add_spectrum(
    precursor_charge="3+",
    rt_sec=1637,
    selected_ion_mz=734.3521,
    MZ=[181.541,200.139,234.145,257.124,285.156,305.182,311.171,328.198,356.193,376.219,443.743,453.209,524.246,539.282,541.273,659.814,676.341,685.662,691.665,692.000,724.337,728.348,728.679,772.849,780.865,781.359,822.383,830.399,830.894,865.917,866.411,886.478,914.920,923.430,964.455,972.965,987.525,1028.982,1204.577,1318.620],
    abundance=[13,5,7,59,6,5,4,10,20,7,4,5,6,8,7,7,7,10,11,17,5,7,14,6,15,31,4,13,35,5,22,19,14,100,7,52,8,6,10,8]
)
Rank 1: GAQVNAVNQ(deam)NGC(cam)TPLHYAASK
How sure: 65%
Close rivals: GAQVNAVN(deam)QNGC(cam)TPLHYAASK (prob. 25%); GAQVNAVNQN(deam)GC(cam)TPLHYAASK (prob. 5%)
Measured neutral mass: 2200.034 Da
Annotated peaks (best match): 234.145 (y2), 257.124 (b3), 285.156 (int(VNA)), 305.182 (y3), 328.198 (a4), 356.193 (b4), 376.219 (y4), 443.743 (y8++), 453.209 (b5-NH3), 524.246 (b6-NH3), 539.282 (y5), 541.273 (b6), 659.814 (y12++), 676.341 (y6), 691.665 (y19+++), 692.000 (y19+++ isotope), 724.337 (y13++), 728.348 (parent-H2O+++), 728.679 (parent-NH3+++), 772.849 (y14-NH3++), 781.359 (y14++), 822.383 (y15-NH3++), 830.894 (y15++), 866.411 (y16++), 886.478 (y8), 914.920 (y17-NH3++), 923.430 (y17++), 964.455 (y18-NH3++), 972.965 (y18++), 987.525 (y9), 1204.577 (y11), 1318.620 (y12)

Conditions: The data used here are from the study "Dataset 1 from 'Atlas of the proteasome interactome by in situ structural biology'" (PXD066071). The specimen is from Homo sapiens. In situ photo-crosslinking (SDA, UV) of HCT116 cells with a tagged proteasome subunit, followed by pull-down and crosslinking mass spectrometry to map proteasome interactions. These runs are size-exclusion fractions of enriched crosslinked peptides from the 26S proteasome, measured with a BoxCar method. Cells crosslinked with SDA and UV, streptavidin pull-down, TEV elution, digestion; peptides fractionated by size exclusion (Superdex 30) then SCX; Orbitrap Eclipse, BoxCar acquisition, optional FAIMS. Conditions of this sample: treatment: in situ SDA crosslinking with UV; fraction: SEC fraction 9. Proteins were cut into peptides with trypsin. Data acquired on Orbitrap Eclipse.